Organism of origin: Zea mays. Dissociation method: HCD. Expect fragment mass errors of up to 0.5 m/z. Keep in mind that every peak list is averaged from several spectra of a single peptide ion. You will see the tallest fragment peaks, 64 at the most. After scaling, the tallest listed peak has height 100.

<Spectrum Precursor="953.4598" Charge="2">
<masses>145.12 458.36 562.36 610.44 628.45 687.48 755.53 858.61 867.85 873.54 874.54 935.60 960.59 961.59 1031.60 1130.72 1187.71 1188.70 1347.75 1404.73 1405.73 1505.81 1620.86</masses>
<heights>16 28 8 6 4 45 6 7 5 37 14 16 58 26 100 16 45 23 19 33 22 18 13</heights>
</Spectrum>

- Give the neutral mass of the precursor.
  A neutral mass of 1904.905 Da follows from (m/z − 1.00728) × 2.

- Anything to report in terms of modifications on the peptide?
  Yes, it is modified: carbamidomethylation on C7.

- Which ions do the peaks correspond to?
  y4 at 458.36, y7 at 687.48, y8 at 873.54, y9 at 960.59, y10 at 1031.60, y11 at 1130.72, y12 at 1187.71, y13 at 1347.75, y14 at 1404.73, y15 at 1505.81, y16 at 1620.86, y17++ at 867.85, b12++ at 610.44, y17-H2O++ at 858.61, a2 at 145.12, y8 isotope at 874.54, y9 isotope at 961.59, y12 isotope at 1188.70, y14 isotope at 1405.73

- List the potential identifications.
  - TALDTGC(+57.02)GVASWGGDLLGR 0.99

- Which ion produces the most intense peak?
  Assignment for m/z 1031.60: y10, i.e. the last 10 residues (ASWGGDLLGR), charge 1+.

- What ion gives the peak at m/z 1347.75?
  Peak m/z 1347.75 -> y13: the last 13 residues (CGVASWGGDLLGR), charge 1+.